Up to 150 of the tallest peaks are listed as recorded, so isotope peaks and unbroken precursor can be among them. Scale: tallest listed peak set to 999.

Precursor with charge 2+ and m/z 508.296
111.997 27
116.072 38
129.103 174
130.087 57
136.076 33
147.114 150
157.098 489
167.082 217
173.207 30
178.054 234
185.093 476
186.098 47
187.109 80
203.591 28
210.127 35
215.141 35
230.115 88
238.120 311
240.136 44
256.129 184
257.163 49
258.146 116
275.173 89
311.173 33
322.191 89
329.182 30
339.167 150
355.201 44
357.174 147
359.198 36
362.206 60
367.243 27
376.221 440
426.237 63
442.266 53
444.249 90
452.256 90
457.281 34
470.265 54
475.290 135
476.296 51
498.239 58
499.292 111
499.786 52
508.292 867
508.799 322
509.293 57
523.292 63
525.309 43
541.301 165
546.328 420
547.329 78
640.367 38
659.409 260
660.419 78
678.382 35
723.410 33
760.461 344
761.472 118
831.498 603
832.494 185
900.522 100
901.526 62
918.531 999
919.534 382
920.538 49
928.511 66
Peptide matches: {"PSATIAVTQK": "high"}
Modified residues: none; Formula: C44H78N12O15; Share of listed intensity explained: 87%; Bond coverage: 9 of 9; Precursor neutral mass: 1014.577 Da; Residues the ladder does not order: none
Fragment assignments: 129.103 = y1-18 | 130.087 = y1-17 | 147.114 = y1 | 157.098 = a2 | 167.082 = b2-18 | 185.093 = b2 | 186.098 = b2 isotope | 215.141 = TI internal | 230.115 = TQ internal | 238.120 = b3-18 | 256.129 = b3 | 257.163 = y2-18 | 258.146 = y2-17 | 275.173 = y2 | 329.182 = a4 | 339.167 = b4-18 | 357.174 = b4 | 359.198 = y3-17 | 376.221 = y3 | 442.266 = a5 | 452.256 = b5-18 | 457.281 = y4-18 | 470.265 = b5 | 475.290 = y4 | 476.296 = y4 isotope | 499.292 = precursor-18^2 | 499.786 = precursor-17^2 | 508.292 = precursor^2 | 508.799 = precursor^2 isotope | 523.292 = b6-18 | 541.301 = b6 | 546.328 = y5 | 547.329 = y5 isotope | 640.367 = b7 | 659.409 = y6 | 723.410 = b8-18 | 760.461 = y7 | 761.472 = y7 isotope | 831.498 = y8 | 832.494 = y8 isotope | 900.522 = y9-18 | 901.526 = y9-18 isotope | 918.531 = y9 | 919.534 = y9 isotope | 920.538 = y9 2nd isotope

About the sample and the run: The study covers Methylocystis rosea SV97 and Methylocapsa palsarum. Sample conditions: strain: MG08; material: cells from filter culture. Digest: trypsin. Instrument = Orbitrap Exploris 480; fragmentation = HCD.